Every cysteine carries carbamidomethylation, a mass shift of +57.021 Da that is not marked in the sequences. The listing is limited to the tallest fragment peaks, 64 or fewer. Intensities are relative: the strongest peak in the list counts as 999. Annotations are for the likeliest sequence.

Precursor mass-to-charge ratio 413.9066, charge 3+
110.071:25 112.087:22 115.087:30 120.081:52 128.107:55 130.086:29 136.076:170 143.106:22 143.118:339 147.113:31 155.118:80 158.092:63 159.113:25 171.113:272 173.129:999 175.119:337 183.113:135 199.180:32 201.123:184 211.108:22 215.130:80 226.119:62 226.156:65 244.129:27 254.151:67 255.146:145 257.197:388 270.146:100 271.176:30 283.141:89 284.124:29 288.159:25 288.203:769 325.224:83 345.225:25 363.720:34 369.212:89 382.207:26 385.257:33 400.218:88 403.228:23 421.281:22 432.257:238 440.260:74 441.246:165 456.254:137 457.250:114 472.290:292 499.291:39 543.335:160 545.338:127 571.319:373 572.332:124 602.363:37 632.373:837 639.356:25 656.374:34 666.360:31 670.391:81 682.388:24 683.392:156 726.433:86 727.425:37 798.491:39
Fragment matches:
- y1, 175.12
- y2, 288.20
- y3, 403.23
- y5, 571.32
- y6, 670.39
- y7, 798.49
- y8 2+, 457.25
- b2, 171.11
- y1-NH3, 158.09
- y2-NH3, 271.18
- y4-H2O, 456.25
- a2, 143.12
- int(PAD), 284.12
- int(KVP), 325.22
- int(VGDK), 400.22
- R-NH3 immonium, 112.09
ID: VAVGDKVPADLR (65%); else VAVGDKVPADIR (35%)
Precursor neutral mass: 1238.698 Da

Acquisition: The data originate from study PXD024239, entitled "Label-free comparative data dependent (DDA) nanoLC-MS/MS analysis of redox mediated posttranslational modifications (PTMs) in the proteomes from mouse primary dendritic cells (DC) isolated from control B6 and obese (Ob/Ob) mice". organism=Mus musculus. Proteins were cut into peptides with trypsin. Mass spectrometer: Q Exactive HF.